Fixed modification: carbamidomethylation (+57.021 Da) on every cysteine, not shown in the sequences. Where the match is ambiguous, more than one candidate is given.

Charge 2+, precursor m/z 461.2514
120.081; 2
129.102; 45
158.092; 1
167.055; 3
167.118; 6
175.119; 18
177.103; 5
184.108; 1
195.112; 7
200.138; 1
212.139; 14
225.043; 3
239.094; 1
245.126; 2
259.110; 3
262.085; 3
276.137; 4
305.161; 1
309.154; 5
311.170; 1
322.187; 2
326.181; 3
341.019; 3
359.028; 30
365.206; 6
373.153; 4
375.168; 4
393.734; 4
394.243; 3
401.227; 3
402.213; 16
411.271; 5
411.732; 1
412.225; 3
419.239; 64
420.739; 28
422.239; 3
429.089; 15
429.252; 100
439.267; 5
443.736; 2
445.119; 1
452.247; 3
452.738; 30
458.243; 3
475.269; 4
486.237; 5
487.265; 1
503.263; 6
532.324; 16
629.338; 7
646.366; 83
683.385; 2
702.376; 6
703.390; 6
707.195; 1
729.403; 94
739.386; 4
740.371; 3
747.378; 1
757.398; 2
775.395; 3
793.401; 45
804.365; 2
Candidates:
1. KM[Oxidation]NIPFR, probability 0.99
Theoretical neutral mass: 920.4902 Da
Precursor error: -2.1 ppm
Protein: Phosphoserine aminotransferase (PSAT1, Q9Y617)
Position in protein: 300-306
Precursor neutral mass: 920.488 Da
Annotation:
120.081; 2 "F immonium"
129.102; 45 "?"
158.092; 1 "y1-NH3"
167.055; 3 "?"
167.118; 6 "?"
175.119; 18 "y1"
177.103; 5 "?"
184.108; 1 "?"
195.112; 7 "?"
200.138; 1 "?"
212.139; 14 "b2-CH4SO"
225.043; 3 "?"
239.094; 1 "?"
245.126; 2 "internal-PF"
259.110; 3 "b2-NH3"
262.085; 3 "internal-M[Oxidation]N"
276.137; 4 "b2"
305.161; 1 "y2-NH3"
309.154; 5 "?"
311.170; 1 "?"
322.187; 2 "y2"
326.181; 3 "b3-CH4SO"
341.019; 3 "?"
359.028; 30 "?"
365.206; 6 "?"
373.153; 4 "b3-NH3"
375.168; 4 "internal-M[Oxidation]NI"
393.734; 4 "?"
394.243; 3 "?"
401.227; 3 "y3-H2O"
402.213; 16 "y3-NH3"
411.271; 5 "?"
411.732; 1 "?"
412.225; 3 "?"
419.239; 64 "y3"
420.739; 28 "?"
422.239; 3 "?"
429.089; 15 "?"
429.252; 100 "p-CH4SO++"
439.267; 5 "b4-CH4SO"
443.736; 2 "?"
445.119; 1 "?"
452.247; 3 "p-H2O++"
452.738; 30 "p-NH3++"
458.243; 3 "?"
475.269; 4 "a4"
486.237; 5 "b4-NH3"
487.265; 1 "?"
503.263; 6 "b4"
532.324; 16 "y4"
629.338; 7 "y5-NH3"
646.366; 83 "y5"
683.385; 2 "b6-CH4SO"
702.376; 6 "?"
703.390; 6 "?"
707.195; 1 "?"
729.403; 94 "y6-CH4SO"
739.386; 4 "?"
740.371; 3 "?"
747.378; 1 "b6"
757.398; 2 "?"
775.395; 3 "?"
793.401; 45 "y6"
804.365; 2 "?"

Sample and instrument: Sampled organism(s): Homo sapiens. Fragmentation mode: HCD.